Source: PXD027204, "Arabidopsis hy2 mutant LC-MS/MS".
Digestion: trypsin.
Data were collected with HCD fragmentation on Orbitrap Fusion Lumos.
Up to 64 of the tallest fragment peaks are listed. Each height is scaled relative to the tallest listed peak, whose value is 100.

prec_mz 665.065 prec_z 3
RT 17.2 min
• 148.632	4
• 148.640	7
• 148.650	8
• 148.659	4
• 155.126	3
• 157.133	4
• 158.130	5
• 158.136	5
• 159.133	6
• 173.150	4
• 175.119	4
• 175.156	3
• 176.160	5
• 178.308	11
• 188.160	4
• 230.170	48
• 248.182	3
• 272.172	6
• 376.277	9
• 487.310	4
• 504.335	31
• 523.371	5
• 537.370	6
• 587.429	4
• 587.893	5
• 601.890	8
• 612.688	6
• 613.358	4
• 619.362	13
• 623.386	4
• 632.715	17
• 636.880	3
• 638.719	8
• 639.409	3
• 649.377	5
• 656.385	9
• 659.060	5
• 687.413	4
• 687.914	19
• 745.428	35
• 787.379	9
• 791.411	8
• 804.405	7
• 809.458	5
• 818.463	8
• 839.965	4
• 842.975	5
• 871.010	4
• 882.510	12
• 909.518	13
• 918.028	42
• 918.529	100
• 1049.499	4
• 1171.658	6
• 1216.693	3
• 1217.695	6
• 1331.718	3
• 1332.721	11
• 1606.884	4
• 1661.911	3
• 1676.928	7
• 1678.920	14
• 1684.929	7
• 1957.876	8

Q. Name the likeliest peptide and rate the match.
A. [TMT6plex]-K[TMT6plex]K[TMT6plex]EEGDDQK[TMT6plex] [0.99]

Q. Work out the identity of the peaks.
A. {"cleaved tag": 230.170, "y1": 376.277, "y2-NH3": 487.310, "y2": 504.335, "b3++": 537.370, "b1": 587.429, "b4++": 601.890, "y3": 619.362, "precursor-H2O+++": 659.060, "b6++": 687.914, "b7++": 745.428, "y5": 791.411, "b8++": 809.458, "y7": 1049.499}

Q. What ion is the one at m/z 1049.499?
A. At m/z 1049.499 the ion is y7, which denotes the last 7 residues (EEGDDQK), charge 1+.